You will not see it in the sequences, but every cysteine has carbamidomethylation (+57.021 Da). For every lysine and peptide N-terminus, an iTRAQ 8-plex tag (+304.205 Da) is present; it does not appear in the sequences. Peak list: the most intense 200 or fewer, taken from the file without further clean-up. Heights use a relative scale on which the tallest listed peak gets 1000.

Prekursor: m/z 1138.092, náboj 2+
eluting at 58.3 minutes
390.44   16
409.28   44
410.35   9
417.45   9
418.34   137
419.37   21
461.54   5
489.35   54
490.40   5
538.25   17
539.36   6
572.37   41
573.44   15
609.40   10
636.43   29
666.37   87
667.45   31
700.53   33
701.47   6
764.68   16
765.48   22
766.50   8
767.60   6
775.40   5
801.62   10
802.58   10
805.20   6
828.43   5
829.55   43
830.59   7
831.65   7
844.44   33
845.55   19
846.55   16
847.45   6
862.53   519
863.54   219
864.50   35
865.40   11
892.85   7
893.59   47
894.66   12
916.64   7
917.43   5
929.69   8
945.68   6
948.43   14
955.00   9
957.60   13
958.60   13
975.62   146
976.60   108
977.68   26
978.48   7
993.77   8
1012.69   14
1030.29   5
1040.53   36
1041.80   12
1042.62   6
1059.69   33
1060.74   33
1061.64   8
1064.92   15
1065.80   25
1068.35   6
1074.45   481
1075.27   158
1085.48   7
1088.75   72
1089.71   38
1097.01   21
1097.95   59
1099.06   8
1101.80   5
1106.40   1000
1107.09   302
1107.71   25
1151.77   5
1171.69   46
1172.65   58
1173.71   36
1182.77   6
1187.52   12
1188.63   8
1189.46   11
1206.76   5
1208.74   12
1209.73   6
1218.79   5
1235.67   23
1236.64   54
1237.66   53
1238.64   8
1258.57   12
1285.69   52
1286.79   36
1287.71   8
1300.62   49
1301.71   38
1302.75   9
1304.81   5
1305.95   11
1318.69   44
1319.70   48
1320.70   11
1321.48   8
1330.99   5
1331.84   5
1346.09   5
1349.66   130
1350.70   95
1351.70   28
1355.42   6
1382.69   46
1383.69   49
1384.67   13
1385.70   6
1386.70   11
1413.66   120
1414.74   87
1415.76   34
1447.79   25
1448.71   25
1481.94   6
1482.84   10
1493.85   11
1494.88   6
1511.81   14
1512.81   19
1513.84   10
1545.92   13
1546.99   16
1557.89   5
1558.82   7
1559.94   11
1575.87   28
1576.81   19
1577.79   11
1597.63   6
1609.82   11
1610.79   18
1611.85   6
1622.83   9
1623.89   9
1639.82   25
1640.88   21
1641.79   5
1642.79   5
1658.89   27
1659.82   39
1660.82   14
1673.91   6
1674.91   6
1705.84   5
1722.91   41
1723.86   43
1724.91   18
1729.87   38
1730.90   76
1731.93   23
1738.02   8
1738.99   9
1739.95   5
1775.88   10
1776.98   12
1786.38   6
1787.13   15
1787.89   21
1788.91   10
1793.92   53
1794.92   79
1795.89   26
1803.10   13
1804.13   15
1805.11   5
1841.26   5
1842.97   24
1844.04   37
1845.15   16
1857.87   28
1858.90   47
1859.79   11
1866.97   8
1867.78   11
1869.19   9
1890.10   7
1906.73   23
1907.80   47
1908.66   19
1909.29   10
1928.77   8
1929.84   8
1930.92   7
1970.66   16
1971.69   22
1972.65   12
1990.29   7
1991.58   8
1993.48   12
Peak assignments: 862.53 is y_8, 863.54 is y_8 M+1, 975.62 is y_9, 418.34 is b_1, 1413.66 is b_9, 976.60 is y_9 M+1, 666.37 is y_6, 1414.74 is b_9 M+1, 1088.75 is y_10, 489.35 is b_2, 1300.62 is b_8, 1383.69 is y_12 M+1, 893.59 is b_5, 1382.69 is y_12, 409.28 is y_3, 1089.71 is y_10 M+1, 1301.71 is b_8 M+1, 1040.53 is b_6, 844.44 is y_8-H2O, 667.45 is y_6 M+1, 636.43 is b_3, 1857.87 is y_16, 1639.82 is y_14, 1235.67 is y_11, 765.48 is y_7, 419.37 is b_1 M+1, 1640.88 is y_14 M+1, 845.55 is y_8-H2O M+1, 894.66 is b_5 M+1, 410.35 is y_3 M+1, 766.50 is y_7 M+1, 490.40 is b_2 M+1
Proposed peptide: LAM[Oxidation]QEFM[Oxidation]ILPVGAESFR (almost certain)
Modifications: oxidation on M3 and oxidation on M7
Monoisotopic mass: 2274.1695 Da
Intensity explained: 31%
Bond coverage: 11 of 16
Protein: Gamma-enolase (Eno2, P07323)
Order taken from the database: Q4-E5, G12-E14, S15-R17

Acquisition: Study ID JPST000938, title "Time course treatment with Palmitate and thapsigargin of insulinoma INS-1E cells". The sample analysed here came from Rattus rattus. The sample: material: INS-1E insulinoma cells; strain: INS-1E. The digestion used trypsin. Spectra were recorded on LTQ Orbitrap Velos using CID fragmentation. MS2 resolution: low (0.5 m/z tolerance).